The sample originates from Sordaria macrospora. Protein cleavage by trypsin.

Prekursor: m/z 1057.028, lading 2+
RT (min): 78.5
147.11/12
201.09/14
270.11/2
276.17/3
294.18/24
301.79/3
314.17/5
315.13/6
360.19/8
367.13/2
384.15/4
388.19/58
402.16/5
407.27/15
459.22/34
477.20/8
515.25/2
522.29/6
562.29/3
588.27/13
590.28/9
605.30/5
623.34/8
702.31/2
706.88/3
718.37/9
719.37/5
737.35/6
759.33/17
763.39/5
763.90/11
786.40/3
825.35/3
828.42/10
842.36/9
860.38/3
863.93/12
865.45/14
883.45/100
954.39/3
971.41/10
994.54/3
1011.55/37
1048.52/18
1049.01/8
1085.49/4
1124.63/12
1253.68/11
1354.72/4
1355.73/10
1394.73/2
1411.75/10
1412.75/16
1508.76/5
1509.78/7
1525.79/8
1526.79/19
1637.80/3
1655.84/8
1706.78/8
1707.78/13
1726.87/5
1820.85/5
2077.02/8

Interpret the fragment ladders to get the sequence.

The precursor has m/z 1057.028 and charge 2+, which gives a neutral mass of 2112.041 Da.

Starting from water plus a proton (19.018), the y series reads from the C-terminus:
y2 294.18: +275.16 = a gap that may be F + K (this step gives no order)
y3 407.27: +113.09 = L/I
y4 522.29: +115.02 = D
y5 623.34: +101.05 = T
y6 786.40: +163.06 = Y
y7 883.45: +97.05 = P
y8 1011.55: +128.10 = K
y9 1124.63: +113.08 = L/I
y10 1253.68: +129.05 = E
y11 1354.72: +101.04 = T
y12 1411.75: +57.03 = G
y13 1525.79: +114.04 = N
Remainder from the last y ion to MH+: 587.26 = an unassigned stretch

The b series goes from the N-terminus, and its starting value is a proton (1.007):
b? 388.19: +387.18 = an unassigned stretch
b? 459.22: +71.03 = A
b? 588.27: +129.05 = E
b? 702.31: +114.04 = N
b? 759.33: +57.02 = G
b? 860.38: +101.05 = T
b? 1706.78: +846.40 = an unassigned stretch
Beyond the last b ion, up to the whole peptide (MH+, less water): 388.26 = an unassigned stretch

Together the steps give <gap 387.18>AENGTELKPYTDL<gap 275.16>, with each open stretch written as its mass. Each L may be isoleucine.

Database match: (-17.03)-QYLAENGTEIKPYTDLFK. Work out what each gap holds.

The gap of 387.18 is (-17.03)-QYL, calculated 387.179.
The gap of 275.16 is FK, calculated 275.163.
Peptide mass: 2112.042 Da (calculated).

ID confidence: 0.99
Assignments:
y7	883.45
b3	388.19
y8	1011.55
b4	459.22
y2	294.18
prec-NH3++	1048.52
b7	759.33
y12 isotope	1412.75
y3	407.27
internal AE	201.09
y7-H2O	865.45
b15 isotope	1707.78
b5	588.27
y9	1124.63
y10	1253.68
y12	1411.75
b9-H2O	971.41
b8-H2O	842.36
internal PYTDL	590.28
internal PYTD	477.20
y5	623.34
y13	1525.79
a3	360.19
b15	1706.78
internal AEN	315.13
b13-NH3++	737.35
y4	522.29
y13-NH3	1508.76
y13++	763.39
internal LAE	314.17
internal ENGT	402.16
b10-NH3	1085.49
y11	1354.72
b8	860.38
y2-H2O	276.17
y6	786.40
y14-NH3	1637.80
b6	702.31
y12-NH3	1394.73